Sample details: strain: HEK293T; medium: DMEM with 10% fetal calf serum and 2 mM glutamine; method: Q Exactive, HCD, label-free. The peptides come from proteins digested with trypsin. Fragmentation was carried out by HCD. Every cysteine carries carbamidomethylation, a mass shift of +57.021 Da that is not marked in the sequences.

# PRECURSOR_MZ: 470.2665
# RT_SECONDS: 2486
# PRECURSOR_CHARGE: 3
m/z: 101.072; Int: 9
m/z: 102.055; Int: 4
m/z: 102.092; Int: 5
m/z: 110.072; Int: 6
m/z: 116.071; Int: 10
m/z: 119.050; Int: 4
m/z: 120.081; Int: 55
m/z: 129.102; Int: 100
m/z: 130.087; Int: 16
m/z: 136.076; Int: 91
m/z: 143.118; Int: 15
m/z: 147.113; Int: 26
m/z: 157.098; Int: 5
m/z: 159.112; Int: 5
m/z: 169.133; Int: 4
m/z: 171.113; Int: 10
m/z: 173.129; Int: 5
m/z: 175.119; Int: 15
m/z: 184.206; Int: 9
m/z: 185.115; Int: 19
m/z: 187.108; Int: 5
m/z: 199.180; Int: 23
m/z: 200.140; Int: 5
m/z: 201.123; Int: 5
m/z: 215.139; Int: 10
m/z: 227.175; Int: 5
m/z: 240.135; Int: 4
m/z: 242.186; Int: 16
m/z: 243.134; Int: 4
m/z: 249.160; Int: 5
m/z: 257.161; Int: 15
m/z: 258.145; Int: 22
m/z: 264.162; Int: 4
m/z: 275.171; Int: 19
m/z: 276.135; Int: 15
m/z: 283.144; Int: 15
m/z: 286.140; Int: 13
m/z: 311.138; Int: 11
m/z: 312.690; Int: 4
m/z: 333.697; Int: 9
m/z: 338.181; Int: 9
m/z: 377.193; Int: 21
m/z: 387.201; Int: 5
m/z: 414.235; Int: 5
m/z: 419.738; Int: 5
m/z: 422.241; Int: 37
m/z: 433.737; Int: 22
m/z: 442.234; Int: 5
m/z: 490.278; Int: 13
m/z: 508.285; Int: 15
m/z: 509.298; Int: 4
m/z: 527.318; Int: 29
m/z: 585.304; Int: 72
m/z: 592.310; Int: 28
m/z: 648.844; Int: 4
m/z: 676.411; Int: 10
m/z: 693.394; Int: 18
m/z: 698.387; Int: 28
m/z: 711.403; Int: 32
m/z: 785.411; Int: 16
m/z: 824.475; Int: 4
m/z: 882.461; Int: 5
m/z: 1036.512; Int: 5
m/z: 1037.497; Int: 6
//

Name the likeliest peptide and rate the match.
- LKIGDPSLYFQK (confidence 99%)

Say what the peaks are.
101.072,imm Q
120.081,imm F
129.102,y1-H2O
130.087,y1-NH3
136.076,imm Y
143.118,internal IG-CO
147.113,y1
169.133,b3-H2O 2+
171.113,internal IG
173.129,internal SL-CO
201.123,internal SL
242.186,b2
257.161,y2-H2O
258.145,y2-NH3
264.162,b5 2+
275.171,y2
276.135,internal FQ
283.144,internal YF-CO
286.140,internal IGD
311.138,internal YF
312.690,b6 2+
414.235,internal KIGD
422.241,y3
527.318,b5
585.304,y4
693.394,b7-H2O
698.387,y5
711.403,b7
785.411,y6
882.461,y7
1036.512,y9-H2O
1037.497,y9-NH3